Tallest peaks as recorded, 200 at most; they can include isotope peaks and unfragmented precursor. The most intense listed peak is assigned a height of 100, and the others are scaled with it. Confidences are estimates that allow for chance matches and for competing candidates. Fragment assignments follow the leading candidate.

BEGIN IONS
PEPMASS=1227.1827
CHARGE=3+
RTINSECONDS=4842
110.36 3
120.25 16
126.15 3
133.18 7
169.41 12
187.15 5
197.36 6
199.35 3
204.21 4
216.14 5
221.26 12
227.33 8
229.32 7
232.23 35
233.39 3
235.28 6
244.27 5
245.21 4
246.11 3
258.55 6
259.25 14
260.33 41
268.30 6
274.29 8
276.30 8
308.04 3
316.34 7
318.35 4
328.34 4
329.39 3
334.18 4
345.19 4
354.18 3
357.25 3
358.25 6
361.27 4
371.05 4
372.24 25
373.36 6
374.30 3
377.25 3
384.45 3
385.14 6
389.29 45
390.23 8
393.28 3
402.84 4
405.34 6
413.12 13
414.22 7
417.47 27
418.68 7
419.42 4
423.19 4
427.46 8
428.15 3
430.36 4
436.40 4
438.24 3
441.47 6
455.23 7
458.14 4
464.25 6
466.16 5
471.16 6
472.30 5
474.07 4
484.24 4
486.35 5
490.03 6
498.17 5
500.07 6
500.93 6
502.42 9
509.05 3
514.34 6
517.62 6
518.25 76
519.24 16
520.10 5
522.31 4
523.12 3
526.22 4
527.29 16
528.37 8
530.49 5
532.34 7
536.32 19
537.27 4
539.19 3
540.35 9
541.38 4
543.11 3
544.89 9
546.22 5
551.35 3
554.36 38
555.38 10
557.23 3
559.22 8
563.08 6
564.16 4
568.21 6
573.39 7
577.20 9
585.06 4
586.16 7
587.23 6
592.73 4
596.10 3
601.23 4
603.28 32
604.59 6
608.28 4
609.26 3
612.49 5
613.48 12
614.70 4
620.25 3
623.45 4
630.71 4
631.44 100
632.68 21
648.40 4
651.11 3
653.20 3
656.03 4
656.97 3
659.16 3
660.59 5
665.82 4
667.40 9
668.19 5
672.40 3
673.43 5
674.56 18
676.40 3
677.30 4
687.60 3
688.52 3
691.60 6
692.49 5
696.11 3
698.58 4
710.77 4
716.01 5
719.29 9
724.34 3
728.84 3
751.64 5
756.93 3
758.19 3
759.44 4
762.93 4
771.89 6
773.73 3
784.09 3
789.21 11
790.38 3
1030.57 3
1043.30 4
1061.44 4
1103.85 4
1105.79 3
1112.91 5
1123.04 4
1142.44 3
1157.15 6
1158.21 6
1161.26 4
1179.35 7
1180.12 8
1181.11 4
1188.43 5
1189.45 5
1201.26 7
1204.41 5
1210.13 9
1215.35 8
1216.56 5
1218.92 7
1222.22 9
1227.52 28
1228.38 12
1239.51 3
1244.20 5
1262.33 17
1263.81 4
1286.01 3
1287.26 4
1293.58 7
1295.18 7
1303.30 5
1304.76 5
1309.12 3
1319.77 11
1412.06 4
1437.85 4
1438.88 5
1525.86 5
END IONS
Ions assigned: {"631.44": "b5", "518.25": "b4", "389.29": "b3", "260.33": "b2", "554.36": "y5", "232.23": "a2", "417.47": "y4", "536.32": "y5-H2O", "1262.33": "y23++", "120.25": "immonium F", "519.24": "b4 isotope", "221.26": "y2", "613.48": "b5-H2O", "555.38": "y5 isotope", "667.40": "y6", "390.23": "b3 isotope", "1304.76": "b10", "537.27": "y5-H2O isotope", "1437.85": "y13"}
Candidate sequences:
1) C[Carbamidomethyl]VEELPEWNFDGSSTFQSEGSNSDM[Oxidation]YLHPVAM - highly likely
Monoisotopic mass: 3678.5225 Da; Intensity explained: 32%; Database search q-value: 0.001; Taxon: Mus musculus; Observed mass: 3678.526 Da; Specificity: one end was not made by the enzyme

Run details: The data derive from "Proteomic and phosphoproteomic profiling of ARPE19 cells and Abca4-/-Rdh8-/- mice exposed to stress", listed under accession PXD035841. The study's record names Homo sapiens and Mus musculus. Recorded for this sample: genotype: Abca4-/-Rdh8-/- double knockout; material: retina. Peptides were produced with trypsin as the protease. Acquisition details: instrument Orbitrap Fusion Lumos, fragmentation HCD. Low-resolution MS/MS; allow 0.5 m/z on fragment masses.